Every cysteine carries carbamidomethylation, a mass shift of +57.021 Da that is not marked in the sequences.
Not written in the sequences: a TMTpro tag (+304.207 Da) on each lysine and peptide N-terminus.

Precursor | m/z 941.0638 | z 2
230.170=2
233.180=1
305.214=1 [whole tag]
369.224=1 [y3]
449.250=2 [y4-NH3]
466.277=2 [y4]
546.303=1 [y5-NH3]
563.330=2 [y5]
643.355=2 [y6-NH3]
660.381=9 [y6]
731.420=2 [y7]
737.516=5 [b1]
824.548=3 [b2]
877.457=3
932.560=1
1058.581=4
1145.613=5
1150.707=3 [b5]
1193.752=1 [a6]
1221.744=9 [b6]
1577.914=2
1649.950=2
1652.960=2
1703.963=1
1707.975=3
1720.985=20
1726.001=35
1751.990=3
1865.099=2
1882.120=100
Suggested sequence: KSPTQAPPPPPR (0.99)
Monoisotopic mass: 1880.1129 Da
Error: +0.1 ppm
Explained intensity: 19%
Bond coverage: 7 of 11
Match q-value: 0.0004
Protein: Sorbin and SH3 domain-containing protein 2 isoform X1 (SORBS2, A0A9F5MUI1)
Location: 81-92
Neutral mass: 1880.113 Da
Residues whose order the peaks leave open: P3-Q5, P10-R12

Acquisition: Sample source (organism): Python bivittatus. Conditions of this sample: material: heart ventricle tissue; mixed: pooled feeding timepoints (TMT multiplex). Cleavage enzyme: trypsin. What were the spectra measured on? Q Exactive HF-X. Multiply charged fragments may be listed at their singly charged m/z, since the data were charge-deconvoluted.